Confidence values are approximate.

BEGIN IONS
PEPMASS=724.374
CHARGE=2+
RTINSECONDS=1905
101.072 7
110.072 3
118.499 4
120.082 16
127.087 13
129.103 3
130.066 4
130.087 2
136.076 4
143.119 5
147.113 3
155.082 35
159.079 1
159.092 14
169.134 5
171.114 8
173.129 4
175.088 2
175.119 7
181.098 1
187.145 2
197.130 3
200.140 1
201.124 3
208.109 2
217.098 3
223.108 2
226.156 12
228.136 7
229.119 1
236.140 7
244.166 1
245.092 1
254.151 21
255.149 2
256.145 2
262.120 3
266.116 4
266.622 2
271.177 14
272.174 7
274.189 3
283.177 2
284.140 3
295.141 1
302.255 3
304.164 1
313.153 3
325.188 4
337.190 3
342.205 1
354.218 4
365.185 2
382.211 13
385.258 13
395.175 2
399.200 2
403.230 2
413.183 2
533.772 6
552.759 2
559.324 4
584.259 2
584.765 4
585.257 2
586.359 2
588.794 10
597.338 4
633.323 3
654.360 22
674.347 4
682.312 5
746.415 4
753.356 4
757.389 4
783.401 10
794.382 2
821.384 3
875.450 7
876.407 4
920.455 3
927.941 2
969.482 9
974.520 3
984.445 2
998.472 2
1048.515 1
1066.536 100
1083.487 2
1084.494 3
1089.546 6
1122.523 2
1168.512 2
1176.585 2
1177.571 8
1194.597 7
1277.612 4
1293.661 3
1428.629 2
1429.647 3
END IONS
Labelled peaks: 175.12 [y(1) +R]; 272.17 [y(2) +P]; 385.26 [y(3) +L]; 597.34 [y(5) +PD]; 654.36 [y(6) +G]; 783.40 [y(7) +E]; 969.48 [y(8) +W]; 1066.54 [y(9) +P]; 533.77 [y(9)++]; 1194.60 [y(10) +Q]; 1293.66 [y(11) +V]; 155.08 [b(2) +GP]; 254.15 [b(3) +V]; 382.21 [b(4) +Q]; 794.38 [b(7) +PWE]; 1176.59 [b(11)]; 255.15 [y(2)-NH3]; 1048.52 [y(9)-H2O]; 1177.57 [y(10)-NH3]; 588.79 [y(10)-H2O++]; 236.14 [b(3)-H2O]; 365.19 [b(4)-NH3]; 127.09 [a(2)]; 226.16 [a(3)]; 354.22 [a(4)]; 169.13 [int(PV-CO)]; 197.13 [int(PV)]; 200.14 [int(VQ-CO)]; 201.12 [int(DL-CO)]; 228.14 [int(VQ)]; 229.12 [int(DL)]; 256.15 [int(PW-CO)]; 284.14 [int(PW)]; 325.19 [int(PVQ)]; 395.18 [int(PWE-H2O)]; 413.18 [int(PWE)]; 101.07 [imm Q]; 159.09 [imm W]
Sequences that fit:
  GPVQPWEGPDLPR (prob. 0.99)
PTMs: none | Formula: C66H98N18O19 | Monoisotopic mass: 1446.7256 Da | Matched intensity: 65% | Cleavages seen: 10 of 12 | Protein match: 2'-5'-oligoadenylate synthase 3 (OAS3, A0A3Q2HTX9) | Location: 337-349 | Neutral mass: 1446.733 Da

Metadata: The specimen is from Equus caballus. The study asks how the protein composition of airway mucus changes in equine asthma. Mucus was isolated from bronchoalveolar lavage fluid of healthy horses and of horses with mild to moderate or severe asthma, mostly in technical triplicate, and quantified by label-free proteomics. Sample details: material: airway mucus from bronchoalveolar lavage fluid; extract: Alcian Blue precipitated mucus pellet, FASP tryptic digest. Proteins were digested with trypsin. The peptide ions were fragmented by HCD; the mass spectrometer was Q Exactive HF.